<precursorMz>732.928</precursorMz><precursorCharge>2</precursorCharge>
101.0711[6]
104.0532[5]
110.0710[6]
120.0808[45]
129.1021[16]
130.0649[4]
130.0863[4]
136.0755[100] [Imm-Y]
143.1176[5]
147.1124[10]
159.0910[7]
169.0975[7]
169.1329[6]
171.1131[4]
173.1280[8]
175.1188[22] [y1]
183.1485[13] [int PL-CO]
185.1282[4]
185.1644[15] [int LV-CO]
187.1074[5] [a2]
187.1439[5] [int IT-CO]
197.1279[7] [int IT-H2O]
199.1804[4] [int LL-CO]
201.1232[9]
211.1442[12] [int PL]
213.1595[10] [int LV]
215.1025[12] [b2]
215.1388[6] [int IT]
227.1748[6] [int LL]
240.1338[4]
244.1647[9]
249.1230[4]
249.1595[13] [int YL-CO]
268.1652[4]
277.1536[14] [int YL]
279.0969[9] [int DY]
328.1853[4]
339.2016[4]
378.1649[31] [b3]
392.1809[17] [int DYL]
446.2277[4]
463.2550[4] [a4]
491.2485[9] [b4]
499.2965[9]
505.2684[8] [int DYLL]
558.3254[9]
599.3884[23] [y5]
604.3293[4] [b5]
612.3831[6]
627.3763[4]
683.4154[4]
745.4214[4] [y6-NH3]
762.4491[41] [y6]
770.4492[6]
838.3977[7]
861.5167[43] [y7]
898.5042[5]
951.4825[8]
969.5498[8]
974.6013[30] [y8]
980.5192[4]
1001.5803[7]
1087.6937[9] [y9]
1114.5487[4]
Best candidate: VDYLLVYPLITR
Estimated confidence: 0.99
Other possibilities: n/a
PTMs: none | Formula: C71H113N15O18 | Monoisotopic mass: 1463.8388 Da | Explained intensity: 65% | Cleavages seen: 7 of 11 | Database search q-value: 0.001 | Observed mass: 1463.841 Da

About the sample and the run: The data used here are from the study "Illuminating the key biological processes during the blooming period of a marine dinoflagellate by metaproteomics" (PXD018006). Species of origin: Prorocentrum donghaiense. Sample conditions: material: cells (field phytoplankton); setting: coastal sea, dinoflagellate bloom area; extract: tryptic peptides, high-pH reversed-phase fraction. Peptides were generated by digestion with trypsin. Recorded with HCD fragmentation (instrument: Q Exactive HF).